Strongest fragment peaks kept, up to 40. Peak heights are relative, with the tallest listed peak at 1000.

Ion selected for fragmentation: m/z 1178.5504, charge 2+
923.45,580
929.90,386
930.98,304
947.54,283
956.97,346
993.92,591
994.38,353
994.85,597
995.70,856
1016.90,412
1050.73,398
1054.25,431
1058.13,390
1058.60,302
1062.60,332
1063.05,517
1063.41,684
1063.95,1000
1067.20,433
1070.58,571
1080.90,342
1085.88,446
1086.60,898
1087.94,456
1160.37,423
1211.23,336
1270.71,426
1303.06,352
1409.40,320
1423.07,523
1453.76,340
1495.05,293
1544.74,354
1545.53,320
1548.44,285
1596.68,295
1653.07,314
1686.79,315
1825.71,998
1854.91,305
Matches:
1) NDITSPGGTTAAAIYTADEGQFR (0.90)
Modifications: none; Formula: C100H154N28O38; Calculated monoisotopic mass: 2355.0979 Da; Explained intensity: 12%; Cleavages seen: 3 of 22; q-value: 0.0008; Taxon: Prymnesium parvum; Residues the ladder does not order: N1-T4, S5-A12, A13-Y15, T16-R23
Peak assignments: {"1086.60": "y9 or b12", "923.45": "y8", "1270.71": "y11", "956.97": "y19++"}

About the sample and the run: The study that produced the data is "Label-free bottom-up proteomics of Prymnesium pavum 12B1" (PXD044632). Sample origin: Prymnesium parvum. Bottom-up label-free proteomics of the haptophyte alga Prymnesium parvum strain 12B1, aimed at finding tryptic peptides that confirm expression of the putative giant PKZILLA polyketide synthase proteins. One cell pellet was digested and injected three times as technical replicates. Conditions of this sample: strain: 12B1; material: lyophilized cell pellet; extract: tryptic peptides (urea/SDS lysate). The proteins had been digested by trypsin. Fragment spectra were generated by CID and measured on Orbitrap Fusion. Fragment tolerance: 0.5 m/z.